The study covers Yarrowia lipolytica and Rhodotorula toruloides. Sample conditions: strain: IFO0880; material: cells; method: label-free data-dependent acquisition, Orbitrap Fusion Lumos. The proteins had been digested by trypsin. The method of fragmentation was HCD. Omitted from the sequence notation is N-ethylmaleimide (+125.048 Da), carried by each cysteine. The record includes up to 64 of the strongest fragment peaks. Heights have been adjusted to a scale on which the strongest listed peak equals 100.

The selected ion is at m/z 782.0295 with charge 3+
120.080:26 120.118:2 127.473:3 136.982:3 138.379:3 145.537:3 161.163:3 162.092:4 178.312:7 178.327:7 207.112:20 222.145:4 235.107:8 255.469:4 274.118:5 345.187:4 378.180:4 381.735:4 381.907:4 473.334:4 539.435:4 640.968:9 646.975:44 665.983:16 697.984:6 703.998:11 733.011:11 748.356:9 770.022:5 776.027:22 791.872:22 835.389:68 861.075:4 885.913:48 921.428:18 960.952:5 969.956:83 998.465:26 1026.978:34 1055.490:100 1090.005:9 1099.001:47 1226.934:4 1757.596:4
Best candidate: FSGGGPATSSSASQGSTTSPSSSRR, probability 0.90
Modifications: none
Monoisotopic mass: 2343.0687 Da
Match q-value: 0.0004
Order not shown by the fragments: S11-S19, P20-R25
What each peak is:
1055.490,y23(2+)
969.956,y20(2+)
835.389,y17(2+)
885.913,y18(2+)
1099.001,y24(2+)
1026.978,y22(2+)
998.465,y21(2+)
120.080,F immonium
791.872,y16(2+)
776.027,p-H2O(3+)
207.112,a2
921.428,y19(2+)
703.998,y23(3+)
748.356,y15(2+)
1090.005,y24-H2O(2+)
235.107,b2
274.118,b3-H2O
960.952,y20-H2O(2+)
345.187,y6(2+)